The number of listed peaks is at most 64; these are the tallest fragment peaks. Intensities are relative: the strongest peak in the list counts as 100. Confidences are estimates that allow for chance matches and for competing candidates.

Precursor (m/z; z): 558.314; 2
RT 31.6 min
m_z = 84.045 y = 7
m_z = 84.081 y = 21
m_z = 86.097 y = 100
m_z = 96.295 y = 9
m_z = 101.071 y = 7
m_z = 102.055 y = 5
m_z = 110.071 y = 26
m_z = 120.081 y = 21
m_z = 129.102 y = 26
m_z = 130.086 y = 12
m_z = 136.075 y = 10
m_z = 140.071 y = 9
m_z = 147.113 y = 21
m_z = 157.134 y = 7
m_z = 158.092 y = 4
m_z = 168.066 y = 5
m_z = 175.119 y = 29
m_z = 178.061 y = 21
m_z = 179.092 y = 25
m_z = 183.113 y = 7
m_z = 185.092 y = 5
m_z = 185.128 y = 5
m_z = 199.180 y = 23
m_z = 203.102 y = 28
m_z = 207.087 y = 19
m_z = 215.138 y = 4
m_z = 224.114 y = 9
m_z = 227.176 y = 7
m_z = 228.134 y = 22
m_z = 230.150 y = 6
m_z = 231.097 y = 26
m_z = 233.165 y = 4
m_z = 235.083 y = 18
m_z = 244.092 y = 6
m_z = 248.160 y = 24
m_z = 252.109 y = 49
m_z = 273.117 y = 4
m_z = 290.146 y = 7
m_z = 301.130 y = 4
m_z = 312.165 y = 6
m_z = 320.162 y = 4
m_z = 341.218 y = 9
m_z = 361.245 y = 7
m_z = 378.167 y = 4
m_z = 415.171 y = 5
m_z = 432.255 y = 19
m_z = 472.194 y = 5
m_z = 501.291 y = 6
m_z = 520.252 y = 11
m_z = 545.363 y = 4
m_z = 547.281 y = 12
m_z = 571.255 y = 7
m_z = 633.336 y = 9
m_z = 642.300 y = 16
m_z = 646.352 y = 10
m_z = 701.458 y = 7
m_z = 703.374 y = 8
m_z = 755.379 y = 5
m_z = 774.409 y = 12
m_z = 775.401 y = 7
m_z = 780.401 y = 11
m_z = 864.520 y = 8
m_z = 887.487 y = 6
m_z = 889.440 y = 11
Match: [Carbamidomethyl]-GHYGVALLTK
Confidence: 0.80
Lower-ranked matches: GH[Carbamidomethyl]YGVALLTK, probability 0.05
Same sequence; the site is what is uncertain.
Species: Escherichia coli
Peak identities (best match): 86.10 (imm. L/I) | 252.11 (b2+) | 129.10 (y1-H2O+) | 110.07 (imm. H) | 248.16 (y2+) | 228.13 (GVA internal) | 147.11 (y1+) | 84.08 (imm. K-NH3) | 642.30 (b6+) | 130.09 (y1-NH3+) | 136.08 (imm. Y) | 224.11 (a2+) | 341.22 (GVAL internal) | 864.52 (y8+) | 701.46 (y7+) | 571.26 (b5+) | 361.25 (y3+) | 501.29 (y9++) | 230.15 (y2-H2O+) | 755.38 (b7+) | 472.19 (b4+) | 415.17 (b3+) | 320.16 (YGV internal) | 545.36 (y5+)

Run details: The sample was obtained from Escherichia coli. Digestion was done with trypsin. Instrument: Q Exactive, HCD.